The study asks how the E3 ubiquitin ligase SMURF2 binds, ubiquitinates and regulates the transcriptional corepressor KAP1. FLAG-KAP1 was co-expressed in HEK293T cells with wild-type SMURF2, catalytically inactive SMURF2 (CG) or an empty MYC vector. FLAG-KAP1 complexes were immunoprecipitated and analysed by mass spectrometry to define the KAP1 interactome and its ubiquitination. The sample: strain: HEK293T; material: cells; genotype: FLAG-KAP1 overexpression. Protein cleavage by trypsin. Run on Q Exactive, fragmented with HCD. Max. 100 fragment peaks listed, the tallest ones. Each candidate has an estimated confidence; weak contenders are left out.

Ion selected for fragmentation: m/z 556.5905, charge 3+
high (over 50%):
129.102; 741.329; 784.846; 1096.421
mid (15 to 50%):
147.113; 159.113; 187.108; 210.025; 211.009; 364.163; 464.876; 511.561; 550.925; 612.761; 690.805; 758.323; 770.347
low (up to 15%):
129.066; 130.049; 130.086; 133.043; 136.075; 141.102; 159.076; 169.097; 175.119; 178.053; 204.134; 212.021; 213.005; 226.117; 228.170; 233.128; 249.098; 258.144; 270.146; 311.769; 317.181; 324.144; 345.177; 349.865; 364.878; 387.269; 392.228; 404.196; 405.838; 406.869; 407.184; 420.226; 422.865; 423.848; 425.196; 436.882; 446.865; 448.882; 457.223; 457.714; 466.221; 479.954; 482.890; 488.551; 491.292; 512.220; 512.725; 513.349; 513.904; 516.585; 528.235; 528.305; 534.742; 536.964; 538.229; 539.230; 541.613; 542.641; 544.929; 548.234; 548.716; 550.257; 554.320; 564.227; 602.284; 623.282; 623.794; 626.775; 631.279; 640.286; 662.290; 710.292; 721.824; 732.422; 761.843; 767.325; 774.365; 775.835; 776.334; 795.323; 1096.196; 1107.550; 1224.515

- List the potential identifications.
  - VSTGVKPC[+57.0215]EC[+57.0215]SVC[+57.0215]GK | secure

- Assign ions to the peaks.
  129.102 y1-H2O, 1096.421 y9, 741.329 y13++, 784.846 y14++, 159.113 a2, 690.805 y12++, 187.108 b2, 612.761 y10++, 147.113 y1, 364.163 y3, 548.716 y9++, 710.292 y6, 662.290 y11++, 317.181 a4, 204.134 y2, 1224.515 y10, 130.086 y1-NH3, 133.043 immonium C(cam), 345.177 b4, 228.170 internal-VK, 270.146 b3-H2O, 169.097 b2-H2O, 776.334 y14-NH3++, 775.835 y14-H2O++, 258.144 internal-TGV, 159.076 internal-TG